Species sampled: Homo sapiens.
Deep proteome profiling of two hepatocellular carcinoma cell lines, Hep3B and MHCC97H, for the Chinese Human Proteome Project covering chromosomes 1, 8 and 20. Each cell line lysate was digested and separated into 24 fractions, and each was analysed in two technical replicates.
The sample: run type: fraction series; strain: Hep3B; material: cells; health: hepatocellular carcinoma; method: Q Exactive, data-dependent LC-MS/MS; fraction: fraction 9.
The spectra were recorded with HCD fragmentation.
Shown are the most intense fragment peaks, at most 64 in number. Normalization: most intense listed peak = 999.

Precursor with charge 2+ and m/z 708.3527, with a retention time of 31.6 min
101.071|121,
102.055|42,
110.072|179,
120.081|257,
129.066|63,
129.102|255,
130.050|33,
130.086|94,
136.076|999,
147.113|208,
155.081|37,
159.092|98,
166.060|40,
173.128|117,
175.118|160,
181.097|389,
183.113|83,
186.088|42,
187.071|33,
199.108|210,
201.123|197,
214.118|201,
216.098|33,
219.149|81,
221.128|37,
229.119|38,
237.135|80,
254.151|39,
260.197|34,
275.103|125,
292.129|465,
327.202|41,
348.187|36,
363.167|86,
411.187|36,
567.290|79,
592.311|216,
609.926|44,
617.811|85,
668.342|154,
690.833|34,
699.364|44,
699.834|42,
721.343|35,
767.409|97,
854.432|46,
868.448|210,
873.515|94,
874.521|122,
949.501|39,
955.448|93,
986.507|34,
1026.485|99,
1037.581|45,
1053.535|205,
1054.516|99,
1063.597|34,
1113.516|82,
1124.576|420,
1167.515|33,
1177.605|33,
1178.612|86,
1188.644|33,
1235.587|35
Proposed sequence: YQAGQTVTC[Carbamidomethyl]FLK
Reliability: very strong
Modifications: carbamidomethylation on C9
Formula: C63H98N16O19S
Precursor mass error: -0.5 ppm
Matched intensity: 58%
From protein: Protein RRP5 homolog (PDCD11, Q14690)
Location: 1146-1157
Precursor neutral mass: 1414.691 Da
Residues the ladder does not order: Y1-Q2, G4-Q5, C9-F10
Peak identities: 101.071 = imm(Q); 120.081 = imm(F); 129.066 = AG internal; 129.102 = y1-H2O; 130.086 = y1-NH3; 136.076 = imm(Y); 147.113 = y1; 173.128 = TV-CO internal; 183.113 = TV-H2O internal; 186.088 = GQ internal; 201.123 = TV internal; 260.197 = y2; 275.103 = b2-NH3; 292.129 = b2; 363.167 = b3; 567.290 = y4; 617.811 = y11-H2O(2+); 668.342 = y5; 699.834 = prec-NH3(2+); 767.409 = y6; 868.448 = y7; 1053.535 = y9; 1124.576 = y10